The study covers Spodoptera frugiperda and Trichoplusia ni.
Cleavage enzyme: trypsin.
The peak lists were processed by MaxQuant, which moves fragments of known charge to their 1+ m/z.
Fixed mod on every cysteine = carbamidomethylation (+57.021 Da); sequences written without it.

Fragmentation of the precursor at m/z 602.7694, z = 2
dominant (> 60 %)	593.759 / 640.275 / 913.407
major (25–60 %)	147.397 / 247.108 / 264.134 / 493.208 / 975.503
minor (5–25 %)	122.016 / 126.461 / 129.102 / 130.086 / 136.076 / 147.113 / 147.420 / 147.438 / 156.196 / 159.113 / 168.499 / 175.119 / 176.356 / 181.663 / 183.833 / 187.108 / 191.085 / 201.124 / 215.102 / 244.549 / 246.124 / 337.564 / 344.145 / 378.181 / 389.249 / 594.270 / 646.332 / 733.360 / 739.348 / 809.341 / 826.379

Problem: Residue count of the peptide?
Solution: 10 amino acid residues.

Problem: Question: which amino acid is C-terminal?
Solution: K = lysine.

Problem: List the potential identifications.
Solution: QYSSVFDCAK
Estimated probability: 99%

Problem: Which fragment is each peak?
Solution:
129.102	y1-H2O
130.086	y1-NH3
136.076	immonium Y
147.113	y1
159.113	internal-SV-CO
187.108	internal-SV
201.124	y2-NH3
264.134	a2
378.181	y3
493.208	y4
593.759	precursor-H2O++
640.275	y5
739.348	y6
809.341	b7-H2O
826.379	y7
913.407	y8

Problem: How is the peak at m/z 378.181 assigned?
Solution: Peak at m/z 378.181, assigned y3: the last 3 residues (CAK), charge 1+.

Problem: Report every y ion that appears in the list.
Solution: y1, y3, y4, y5, y6, y7 and y8.

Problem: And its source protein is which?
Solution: Mitochondrial glutamate carrier 2 (LOC113499393, A0A7E5W4W5, Trichoplusia ni), residues 259 to 268.